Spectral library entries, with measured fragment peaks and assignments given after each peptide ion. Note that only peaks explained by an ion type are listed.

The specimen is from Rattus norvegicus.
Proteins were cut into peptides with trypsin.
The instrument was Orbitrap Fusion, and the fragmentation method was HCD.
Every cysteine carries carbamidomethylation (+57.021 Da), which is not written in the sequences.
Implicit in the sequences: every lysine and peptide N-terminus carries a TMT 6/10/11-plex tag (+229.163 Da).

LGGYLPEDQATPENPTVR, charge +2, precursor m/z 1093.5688
136.075 0.08 [imm Y]; 158.092 0.05 [y1-NH3]; 171.113 0.05 [internal TP-CO]; 175.119 0.29 [y1]; 181.097 0.07 [internal TP-H2O]; 199.108 0.15 [internal TP]
212.103 0.05 [internal NP]; 227.102 0.20 [internal PE]; 230.170 1.00 [tag ion]; 244.093 0.06 [internal DQ]; 257.161 0.07 [y2-NH3]; 274.187 0.07 [y2]
278.114 0.04 [internal GGY]; 295.140 0.06 [internal NPT-H2O]; 313.151 0.06 [internal NPT]; 315.259 0.27 [a1]; 324.119 0.03 [internal PED-H2O]; 341.146 0.19 [internal PEN]
342.130 0.22 [internal PED]; 343.254 0.24 [b1]; 400.276 0.18 [b2]; 429.303 0.11 [a3]; 442.194 0.08 [internal TPEN]; 455.261 0.19 [y4-NH3]
457.298 0.53 [b3]; 470.188 0.13 [internal PEDQ]; 472.288 0.21 [y4]; 541.226 0.08 [internal PEDQA]; 569.304 0.12 [y5-NH3]; 586.331 0.24 [y5]
592.366 0.75 [a4]; 620.361 0.62 [b4]; 642.274 0.04 [internal PEDQAT]; 705.450 0.19 [a5]; 733.445 0.33 [b5]; 795.401 0.04 [y7-NH3]
812.426 0.12 [y7]; 984.506 0.03 [y9]; 1074.568 0.09 [b8]; 1095.547 0.04 [y10-NH3]; 1112.568 0.16 [y10]; 1202.627 0.03 [b9]
1227.596 0.03 [y11]; 1453.691 0.05 [y13]
Estimated confidence: 99%

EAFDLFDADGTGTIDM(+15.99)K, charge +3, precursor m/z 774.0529
120.081 0.48 [imm F]; 230.170 1.00 [tag ion]; 359.213 0.08 [b1]; 376.276 0.93 [y1]; 430.251 0.10 [b2]; 459.313 0.25 [y2-CH4SO]
523.311 0.07 [y2]; 574.341 0.26 [y3-CH4SO]; 577.319 0.08 [b3]; 638.339 0.13 [y3]; 687.424 0.08 [y4-CH4SO]; 692.346 0.74 [b4]
805.430 0.34 [b5]; 845.493 0.09 [y6-CH4SO]; 952.496 0.07 [b6]; 1067.524 0.14 [b7]
Estimated confidence: 99%

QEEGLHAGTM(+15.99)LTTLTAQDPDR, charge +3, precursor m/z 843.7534
158.092 0.06 [y1-NH3]; 175.119 0.50 [y1]; 185.092 0.06 [internal DP-CO]; 209.103 0.07 [internal HA]; 213.087 0.05 [internal DP]; 230.113 0.05 [internal AGT]
230.170 0.36 [tag ion]; 244.093 0.04 [internal QD]; 266.125 0.04 [internal HAG]; 273.119 0.04 [y2-NH3]; 290.146 0.05 [y2]; 330.234 0.07 [a1]
358.229 0.09 [b1]; 370.172 0.14 [y3-NH3]; 387.199 1.00 [y3]; 459.277 0.04 [a2]; 462.243 0.31 [b6^2]; 487.272 0.13 [b2]
497.762 0.11 [b7^2]; 502.227 0.03 [y4]; 526.272 0.10 [b8^2]; 567.791 0.17 [b9-H2O^2]; 616.314 0.12 [b3]; 650.314 0.04 [b10^2]
673.336 0.61 [b4]; 701.320 0.05 [y6]; 758.425 0.33 [a5]; 786.420 0.61 [b5]; 802.370 0.06 [y7]; 915.450 0.04 [y8]
923.479 0.11 [b6]; 1016.497 0.06 [y9]; 1117.541 0.04 [y10]; 1230.635 0.05 [y11]
Estimated confidence: 99%

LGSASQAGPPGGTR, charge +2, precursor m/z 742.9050
175.119 0.19 [y1]; 230.170 1.00 [tag ion]; 309.156 0.09 [internal GPPG]; 313.151 0.06 [internal PGGT]; 315.259 0.27 [a1]; 343.255 0.17 [b1]
400.276 0.12 [b2]; 410.203 0.05 [internal PPGGT]; 459.315 0.09 [a3]; 470.236 0.07 [y5-NH3]; 487.308 0.19 [b3]; 530.351 0.13 [a4]
558.345 0.16 [b4]; 567.289 0.35 [y6-NH3]; 584.315 0.21 [y6]; 624.309 0.07 [y7-NH3]; 641.337 0.15 [y7]; 645.378 0.15 [b5]
712.375 0.14 [y8]; 745.441 0.10 [a6]; 755.424 0.07 [b6-H2O]; 773.435 0.24 [b6]; 816.479 0.08 [a7]; 844.472 0.18 [b7]
901.494 0.45 [b8]; 927.464 0.11 [y10]; 998.498 0.08 [y11]; 1085.535 0.10 [y12]; 1142.555 0.45 [y13]
Estimated confidence: 99%